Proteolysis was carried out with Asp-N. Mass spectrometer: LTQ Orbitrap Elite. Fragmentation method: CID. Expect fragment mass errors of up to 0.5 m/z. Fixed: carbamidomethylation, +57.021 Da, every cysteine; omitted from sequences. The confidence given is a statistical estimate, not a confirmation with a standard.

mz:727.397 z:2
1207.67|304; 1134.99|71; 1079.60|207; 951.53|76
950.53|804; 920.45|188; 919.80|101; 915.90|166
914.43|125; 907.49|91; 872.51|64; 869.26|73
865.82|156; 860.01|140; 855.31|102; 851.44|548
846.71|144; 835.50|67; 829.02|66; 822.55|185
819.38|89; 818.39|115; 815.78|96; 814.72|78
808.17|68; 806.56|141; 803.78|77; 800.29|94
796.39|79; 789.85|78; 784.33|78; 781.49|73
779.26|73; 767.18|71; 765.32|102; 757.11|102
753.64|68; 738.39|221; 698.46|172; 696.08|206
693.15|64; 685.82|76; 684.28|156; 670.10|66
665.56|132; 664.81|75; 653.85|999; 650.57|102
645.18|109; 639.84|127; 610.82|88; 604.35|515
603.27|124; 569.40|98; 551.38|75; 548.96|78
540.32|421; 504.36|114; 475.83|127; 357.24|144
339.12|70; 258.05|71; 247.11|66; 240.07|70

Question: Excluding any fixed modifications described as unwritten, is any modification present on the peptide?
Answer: No.

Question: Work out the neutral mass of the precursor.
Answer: 1452.779 Da; that is (m/z − 1.00728) times 2.

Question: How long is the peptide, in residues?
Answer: 13 residues.

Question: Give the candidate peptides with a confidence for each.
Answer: DANPKIVIVEQVE
Reliability: firm, 99%

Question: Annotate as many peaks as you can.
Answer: 653.85 b12++, 950.53 b9, 851.44 b8, 604.35 b11++, 540.32 b10++, 1207.67 b11, 738.39 b7, 1079.60 b10, 357.24 y3-H2O, 475.83 b9++, 603.27 y5, 951.53 b9 13C, 670.10 y12++, 247.11 y2

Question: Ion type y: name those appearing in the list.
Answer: y2, y5 and y12.